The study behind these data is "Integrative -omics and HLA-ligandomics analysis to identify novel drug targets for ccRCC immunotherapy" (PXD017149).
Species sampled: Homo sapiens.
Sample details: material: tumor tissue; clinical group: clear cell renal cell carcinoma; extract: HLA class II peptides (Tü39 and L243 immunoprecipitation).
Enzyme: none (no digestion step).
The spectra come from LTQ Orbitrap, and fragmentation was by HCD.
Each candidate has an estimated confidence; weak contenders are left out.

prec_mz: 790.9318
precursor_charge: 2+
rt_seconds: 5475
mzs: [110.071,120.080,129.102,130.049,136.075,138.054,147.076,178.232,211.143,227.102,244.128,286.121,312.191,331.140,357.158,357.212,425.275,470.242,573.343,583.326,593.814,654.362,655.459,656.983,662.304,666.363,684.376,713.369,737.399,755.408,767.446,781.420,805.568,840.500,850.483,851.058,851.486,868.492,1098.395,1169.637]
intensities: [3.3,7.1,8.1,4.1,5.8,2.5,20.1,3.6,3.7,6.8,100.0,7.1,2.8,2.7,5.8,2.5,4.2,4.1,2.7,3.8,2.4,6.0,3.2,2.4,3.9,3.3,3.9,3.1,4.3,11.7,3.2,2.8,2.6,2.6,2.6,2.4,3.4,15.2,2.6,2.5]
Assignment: TPLLMQALPMGALPQ
Match confidence: secure, 99%
Elemental formula: C71H121N17O19S2
Theoretical neutral mass: 1579.8466 Da
Error: +1.5 ppm
Explained intensity: 77%
Backbone bonds with an ion: 8 of 14
From protein: HLA class II histocompatibility antigen gamma chain (CD74, P04233)
Protein positions: 111-125
Observed mass: 1579.849 Da
Ions assigned: 130.049 is y1-NH3 | 147.076 is y1 | 211.143 is internal-PL | 227.102 is y2-NH3 | 244.128 is y2 | 286.121 is internal-PMG | 312.191 is b3 | 331.140 is internal-MQA | 357.158 is internal-PMGA | 357.212 is y3 | 425.275 is b4 | 470.242 is internal-PMGAL | 583.326 is internal-PLLMQ | 654.362 is internal-PLLMQA | 666.363 is b6-H2O | 684.376 is b6 | 713.369 is y7 | 737.399 is b7-H2O | 755.408 is b7 | 840.500 is a8 | 850.483 is b8-H2O | 868.492 is b8